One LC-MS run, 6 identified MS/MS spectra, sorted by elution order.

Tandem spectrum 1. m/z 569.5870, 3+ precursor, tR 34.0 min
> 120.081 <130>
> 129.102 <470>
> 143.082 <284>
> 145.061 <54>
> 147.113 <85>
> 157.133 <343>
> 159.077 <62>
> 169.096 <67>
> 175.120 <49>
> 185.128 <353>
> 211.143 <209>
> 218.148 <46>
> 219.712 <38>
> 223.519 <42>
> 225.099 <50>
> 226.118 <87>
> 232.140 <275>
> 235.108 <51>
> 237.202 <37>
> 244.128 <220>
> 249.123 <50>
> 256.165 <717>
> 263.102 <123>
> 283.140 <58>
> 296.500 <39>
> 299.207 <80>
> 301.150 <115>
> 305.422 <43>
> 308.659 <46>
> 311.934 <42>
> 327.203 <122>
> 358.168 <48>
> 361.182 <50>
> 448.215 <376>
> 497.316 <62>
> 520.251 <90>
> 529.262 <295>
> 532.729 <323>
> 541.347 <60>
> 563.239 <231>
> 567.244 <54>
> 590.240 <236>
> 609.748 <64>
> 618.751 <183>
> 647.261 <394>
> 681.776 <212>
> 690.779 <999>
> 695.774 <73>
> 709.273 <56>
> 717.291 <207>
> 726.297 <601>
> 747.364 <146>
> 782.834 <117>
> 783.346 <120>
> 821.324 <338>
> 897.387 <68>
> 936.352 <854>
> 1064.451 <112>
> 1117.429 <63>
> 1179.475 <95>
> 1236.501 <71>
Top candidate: AALASGGN[Deamidated]KDEEDSEGR
Assignment confidence: confident, 99%
Peak identities:
mz,ion
690.779,y13++
936.352,y8+
256.165,b3+
726.297,y14++
647.261,y12++
448.215,y4+
185.128,internal AL
157.133,internal AL-CO
821.324,y7+
532.729,y9++
143.082,b2+
232.140,y2+
590.240,y10++
563.239,y5+
244.128,internal N[Deamidated]K
681.776,y13-H2O++
717.291,y14-H2O++
618.751,y11++
327.203,b4+
782.834,y15++
301.150,internal GN[Deamidated]K
1064.451,y9+
1179.475,y10+
299.207,a4+
1236.501,y11+
609.748,y11-H2O++
159.077,internal AS
145.061,internal SG
361.182,y3+
175.120,y1+

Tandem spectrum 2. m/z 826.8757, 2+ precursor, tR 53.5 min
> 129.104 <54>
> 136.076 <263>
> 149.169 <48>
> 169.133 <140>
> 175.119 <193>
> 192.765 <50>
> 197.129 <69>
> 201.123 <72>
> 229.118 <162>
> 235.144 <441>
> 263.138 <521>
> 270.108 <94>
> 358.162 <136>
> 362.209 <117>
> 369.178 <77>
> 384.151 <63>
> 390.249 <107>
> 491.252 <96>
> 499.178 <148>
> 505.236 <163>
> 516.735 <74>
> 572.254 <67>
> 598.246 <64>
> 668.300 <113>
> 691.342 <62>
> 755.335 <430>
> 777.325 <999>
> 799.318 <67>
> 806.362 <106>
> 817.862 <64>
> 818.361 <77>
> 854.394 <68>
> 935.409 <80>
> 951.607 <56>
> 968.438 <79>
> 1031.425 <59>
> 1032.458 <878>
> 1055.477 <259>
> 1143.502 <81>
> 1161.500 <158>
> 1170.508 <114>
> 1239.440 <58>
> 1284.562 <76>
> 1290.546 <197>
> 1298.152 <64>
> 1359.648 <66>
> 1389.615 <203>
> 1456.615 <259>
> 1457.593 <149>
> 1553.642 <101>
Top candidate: YVVEEPEDDADSKR selected as M+1
Assignment confidence: confident, 99%
Peak identities:
mz,ion
1032.458,y9+
263.138,b2+
235.144,a2+
136.076,Imm-Y
1389.615,y12+
1290.546,y11+
175.119,y1+
229.118,internal VE
1161.500,y10+
358.162,internal VEE
362.209,b3+
390.249,y3+
806.362,y7+
491.252,b4+
1143.502,y10-H2O+
935.409,y8+
818.361,precursor-NH3++ 13C
516.735,y9++
201.123,internal VE-CO
572.254,y10-H2O++
817.862,precursor-NH3++
691.342,y6+

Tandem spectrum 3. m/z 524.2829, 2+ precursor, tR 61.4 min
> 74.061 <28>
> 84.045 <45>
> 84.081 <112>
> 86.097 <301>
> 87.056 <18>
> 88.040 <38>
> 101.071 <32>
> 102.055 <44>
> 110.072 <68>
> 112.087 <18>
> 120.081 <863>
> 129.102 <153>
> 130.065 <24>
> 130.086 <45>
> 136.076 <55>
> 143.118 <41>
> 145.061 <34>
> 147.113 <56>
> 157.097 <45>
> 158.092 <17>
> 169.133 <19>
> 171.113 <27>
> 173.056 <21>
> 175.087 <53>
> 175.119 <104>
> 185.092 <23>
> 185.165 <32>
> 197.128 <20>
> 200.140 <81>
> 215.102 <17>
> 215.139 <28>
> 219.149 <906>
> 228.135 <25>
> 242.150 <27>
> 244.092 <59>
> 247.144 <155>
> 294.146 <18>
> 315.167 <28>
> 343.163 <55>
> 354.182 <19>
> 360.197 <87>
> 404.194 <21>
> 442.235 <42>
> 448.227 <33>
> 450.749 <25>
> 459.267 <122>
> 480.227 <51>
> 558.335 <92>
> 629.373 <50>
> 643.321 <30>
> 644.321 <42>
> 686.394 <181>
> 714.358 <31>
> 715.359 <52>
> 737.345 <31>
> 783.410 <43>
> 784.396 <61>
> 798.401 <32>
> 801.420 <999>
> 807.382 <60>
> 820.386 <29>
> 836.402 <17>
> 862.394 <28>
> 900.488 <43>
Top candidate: FVN[Deamidated]GAVVGQR
Assignment confidence: confident, 99%
Peak identities:
mz,ion
801.420,y8+
219.149,a2+
120.081,Imm-F
686.394,y7+
247.144,b2+
129.102,internal VG-CO
459.267,y4+
175.119,y1+
558.335,y5+
360.197,y3+
784.396,y8-NH3+
244.092,internal N[Deamidated]GA
343.163,internal VN[Deamidated]GA
629.373,y6+
157.097,internal VG
84.045,Imm-Q-NH3
900.488,y9+
143.118,internal AV-CO
145.061,internal N[Deamidated]G-CO
101.071,Imm-Q
171.113,internal AV
450.749,y9++
228.135,internal GAV
173.056,internal N[Deamidated]G
112.087,Imm-R-NH3
158.092,y1-NH3+
215.102,internal VN[Deamidated]

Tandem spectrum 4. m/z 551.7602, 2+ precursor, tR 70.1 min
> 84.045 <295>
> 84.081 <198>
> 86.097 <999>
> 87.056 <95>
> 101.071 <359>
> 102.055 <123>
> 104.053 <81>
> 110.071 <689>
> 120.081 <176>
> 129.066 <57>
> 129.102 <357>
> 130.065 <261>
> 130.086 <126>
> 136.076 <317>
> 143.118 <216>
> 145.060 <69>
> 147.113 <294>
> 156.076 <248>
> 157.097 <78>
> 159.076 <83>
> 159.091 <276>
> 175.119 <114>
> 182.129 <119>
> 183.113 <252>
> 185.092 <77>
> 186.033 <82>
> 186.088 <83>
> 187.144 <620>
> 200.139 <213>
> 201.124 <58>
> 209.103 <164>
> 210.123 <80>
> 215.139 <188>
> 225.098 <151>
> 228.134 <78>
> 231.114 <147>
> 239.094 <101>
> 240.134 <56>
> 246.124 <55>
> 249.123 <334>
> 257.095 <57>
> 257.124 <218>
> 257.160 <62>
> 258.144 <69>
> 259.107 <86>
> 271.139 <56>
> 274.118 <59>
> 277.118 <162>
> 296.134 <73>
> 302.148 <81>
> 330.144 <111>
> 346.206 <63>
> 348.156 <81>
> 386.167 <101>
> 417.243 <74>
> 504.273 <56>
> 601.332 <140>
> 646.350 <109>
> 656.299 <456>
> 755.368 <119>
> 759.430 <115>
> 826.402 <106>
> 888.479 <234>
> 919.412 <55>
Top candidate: EFAVGNVETH
Assignment confidence: confident, 99%
Peak identities:
mz,ion
110.071,Imm-H
656.299,y6+
249.123,a2+
84.045,Imm-E-H2O
156.076,y1+
257.124,y2+
120.081,Imm-F
277.118,b2+
102.055,a1+
755.368,y7+
330.144,b3-H2O+
826.402,y8+
386.167,y3+
87.056,Imm-N
259.107,b2-H2O+
348.156,b3+
228.134,internal AVG
271.139,internal VGN

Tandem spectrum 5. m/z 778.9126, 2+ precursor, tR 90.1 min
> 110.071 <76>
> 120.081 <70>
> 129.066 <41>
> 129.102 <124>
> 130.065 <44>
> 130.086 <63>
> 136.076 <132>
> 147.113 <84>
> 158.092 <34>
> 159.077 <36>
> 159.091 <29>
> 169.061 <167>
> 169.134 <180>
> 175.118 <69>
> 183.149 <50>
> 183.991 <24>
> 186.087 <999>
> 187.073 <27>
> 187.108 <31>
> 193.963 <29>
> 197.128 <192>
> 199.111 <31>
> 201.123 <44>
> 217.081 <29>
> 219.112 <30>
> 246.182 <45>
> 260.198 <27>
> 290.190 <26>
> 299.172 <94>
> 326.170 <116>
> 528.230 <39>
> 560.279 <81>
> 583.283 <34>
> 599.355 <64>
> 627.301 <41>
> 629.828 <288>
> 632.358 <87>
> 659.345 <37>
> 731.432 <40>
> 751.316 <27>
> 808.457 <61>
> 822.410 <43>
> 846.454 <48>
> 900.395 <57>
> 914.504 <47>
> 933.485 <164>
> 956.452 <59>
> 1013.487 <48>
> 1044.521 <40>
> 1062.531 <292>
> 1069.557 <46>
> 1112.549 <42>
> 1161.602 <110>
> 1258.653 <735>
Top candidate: GQIPVESDVSGEIVK
Assignment confidence: confident, 99%
Peak identities:
mz,ion
186.087,b2+
1258.653,y12+
1062.531,y10+
629.828,y12++
197.128,internal PV
169.134,internal PV-CO
169.061,b2-NH3+
933.485,y9+
129.102,y1-H2O+
326.170,internal PVE
1161.602,y11+
299.172,b3+
632.358,y6+
147.113,y1+
130.086,y1-NH3+
846.454,y8+
246.182,y2+
627.301,internal PVESDV
731.432,y7+
1044.521,y10-H2O+
528.230,internal PVESD
159.077,internal GE-CO
158.092,a2+
187.108,internal VS
217.081,internal ES
187.073,internal GE

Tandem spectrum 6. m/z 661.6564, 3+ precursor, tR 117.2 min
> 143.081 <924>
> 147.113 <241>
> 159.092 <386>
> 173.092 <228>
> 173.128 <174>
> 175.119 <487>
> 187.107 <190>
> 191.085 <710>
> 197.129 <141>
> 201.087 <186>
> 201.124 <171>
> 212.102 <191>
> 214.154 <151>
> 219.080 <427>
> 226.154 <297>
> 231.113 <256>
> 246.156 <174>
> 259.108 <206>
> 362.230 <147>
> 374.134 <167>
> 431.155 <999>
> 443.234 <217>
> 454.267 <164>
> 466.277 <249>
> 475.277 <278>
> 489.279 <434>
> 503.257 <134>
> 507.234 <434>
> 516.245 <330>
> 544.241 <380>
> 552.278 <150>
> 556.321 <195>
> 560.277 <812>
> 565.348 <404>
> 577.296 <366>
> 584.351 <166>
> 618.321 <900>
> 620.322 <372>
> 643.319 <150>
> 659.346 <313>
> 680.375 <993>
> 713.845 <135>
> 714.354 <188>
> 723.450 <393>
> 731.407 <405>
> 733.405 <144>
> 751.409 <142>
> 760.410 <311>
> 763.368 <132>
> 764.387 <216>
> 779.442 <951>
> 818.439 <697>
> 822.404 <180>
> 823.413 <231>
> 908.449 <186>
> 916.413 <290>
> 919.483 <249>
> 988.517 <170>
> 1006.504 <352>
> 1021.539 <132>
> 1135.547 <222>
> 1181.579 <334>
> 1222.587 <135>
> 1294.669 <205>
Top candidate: SMEDPKIDFTSLENTVR selected as M+1
Assignment confidence: confident, 99%
Peak identities:
mz,ion
618.321,y5+
191.085,a2+
818.439,y7+
175.119,y1+
489.279,y4+
219.080,b2+
731.407,y6+
1181.579,y10+
760.410,y13++
916.413,b8+
919.483,y8+
1294.669,y11+
454.267,internal DPKI
751.409,y13-H2O++

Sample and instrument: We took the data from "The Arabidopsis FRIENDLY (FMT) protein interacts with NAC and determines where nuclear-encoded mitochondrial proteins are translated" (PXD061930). The sample derives from Arabidopsis thaliana. Digest: trypsin. Source instrument: Q Exactive Plus.